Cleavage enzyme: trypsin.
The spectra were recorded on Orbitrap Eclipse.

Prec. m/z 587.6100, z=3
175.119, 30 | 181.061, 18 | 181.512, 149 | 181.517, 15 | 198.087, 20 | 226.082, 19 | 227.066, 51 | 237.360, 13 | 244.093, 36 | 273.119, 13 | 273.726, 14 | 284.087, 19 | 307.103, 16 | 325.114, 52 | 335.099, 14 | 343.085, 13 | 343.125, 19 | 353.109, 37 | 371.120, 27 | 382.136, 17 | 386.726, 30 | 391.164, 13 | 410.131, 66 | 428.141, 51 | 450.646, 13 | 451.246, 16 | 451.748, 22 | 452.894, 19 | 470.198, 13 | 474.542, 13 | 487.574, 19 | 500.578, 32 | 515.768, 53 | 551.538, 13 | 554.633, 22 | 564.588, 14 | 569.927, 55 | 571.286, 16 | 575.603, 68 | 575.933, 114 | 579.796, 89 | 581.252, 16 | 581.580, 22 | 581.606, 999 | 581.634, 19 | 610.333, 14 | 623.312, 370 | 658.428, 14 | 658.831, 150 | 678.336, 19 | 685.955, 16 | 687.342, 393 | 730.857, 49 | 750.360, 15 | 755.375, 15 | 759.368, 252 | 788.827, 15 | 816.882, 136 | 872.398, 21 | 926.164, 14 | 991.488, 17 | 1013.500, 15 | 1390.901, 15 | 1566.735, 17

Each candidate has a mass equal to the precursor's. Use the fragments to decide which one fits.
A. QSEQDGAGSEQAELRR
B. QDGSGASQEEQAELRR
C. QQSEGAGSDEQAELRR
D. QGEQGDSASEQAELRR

B, that is, QDGSGASQEEQAELRR. Matches (b and y ions) = 4 for A, 12 for B, 4 for C and 4 for D.

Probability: 0.99
Peak labels:
175.119 y(1)
226.082 b(2)-H2O
227.066 b(2)-NH3
244.093 b(2)
273.119 a(3)
284.087 b(3)-NH3
371.120 b(4)-NH3
386.726 y(6)^2
428.141 b(5)-NH3
451.246 y(7)^2
487.574 y(13)^3
515.768 y(8)^2
571.286 y(9)-NH3^2
579.796 y(9)^2
581.606 parent-H2O^3
623.312 y(10)^2
658.831 y(11)^2
678.336 y(12)-H2O^2
687.342 y(12)^2
730.857 y(13)^2
750.360 y(14)-H2O^2
759.368 y(14)^2
816.882 y(15)^2
1013.500 y(8)-NH3